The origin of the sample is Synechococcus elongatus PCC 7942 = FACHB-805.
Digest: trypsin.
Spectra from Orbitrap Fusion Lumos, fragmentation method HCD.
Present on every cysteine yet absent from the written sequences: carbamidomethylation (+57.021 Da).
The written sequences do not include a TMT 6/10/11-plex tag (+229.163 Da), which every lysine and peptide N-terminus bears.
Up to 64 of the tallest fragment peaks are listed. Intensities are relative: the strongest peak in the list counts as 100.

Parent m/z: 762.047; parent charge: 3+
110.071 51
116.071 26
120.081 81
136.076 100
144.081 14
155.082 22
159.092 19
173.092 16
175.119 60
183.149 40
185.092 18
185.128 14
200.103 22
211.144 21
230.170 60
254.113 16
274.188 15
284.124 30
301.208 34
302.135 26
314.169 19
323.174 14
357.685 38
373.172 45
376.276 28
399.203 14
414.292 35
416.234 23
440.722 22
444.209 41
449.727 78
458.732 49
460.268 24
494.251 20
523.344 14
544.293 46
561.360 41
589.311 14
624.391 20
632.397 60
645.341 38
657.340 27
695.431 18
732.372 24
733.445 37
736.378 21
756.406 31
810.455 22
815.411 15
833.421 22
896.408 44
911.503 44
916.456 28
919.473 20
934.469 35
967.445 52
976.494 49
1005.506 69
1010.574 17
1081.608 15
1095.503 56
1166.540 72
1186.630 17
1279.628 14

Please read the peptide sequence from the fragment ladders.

For precursor m/z 762.047 and charge 3+: neutral mass 2283.119 Da.

y series, read from the C-terminus, starting from water plus a proton (19.018):
y1 175.119: +156.101 = R
y2 274.188: +99.069 = V
y3 460.268: +186.080 = W
y4 589.311: +129.043 = E
y5 736.378: +147.067 = F
y6 896.408: +160.030 = C(+57.02)
y7 967.445: +71.037 = A
y8 1095.503: +128.058 = Q
y9 1166.540: +71.037 = A
y10 1279.628: +113.088 = L/I
MH+ minus the last y ion: 1004.50 = an unread stretch

Reading from the N-terminal end, the b series starts at a proton (1.007):
b1 301.208: +300.201 = A with the terminal +229.16
b2 416.234: +115.026 = D
b3 544.293: +128.059 = Q
b4 645.341: +101.048 = T
b5 732.372: +87.031 = S
b6 833.421: +101.049 = T
b7 934.469: +101.048 = T
b8 1005.506: +71.037 = A

Result: ADQTSTTAIAQACFEWVR, 2283.116 Da (calculated). The steps do not tell L from I, so the letters chosen there are not shown by the ladders.

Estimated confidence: 0.99
Fragment matches:
- 120.081: imm F
- 159.092: imm W
- 175.119: y1
- 230.170: whole tag
- 274.188: y2
- 301.208: b1
- 416.234: b2
- 460.268: y3
- 544.293: b3
- 589.311: y4
- 645.341: b4
- 732.372: b5
- 736.378: y5
- 815.411: b6-H2O
- 833.421: b6
- 896.408: y6
- 916.456: b7-H2O
- 934.469: b7
- 967.445: y7
- 1005.506: b8
- 1095.503: y8
- 1166.540: y9
- 1279.628: y10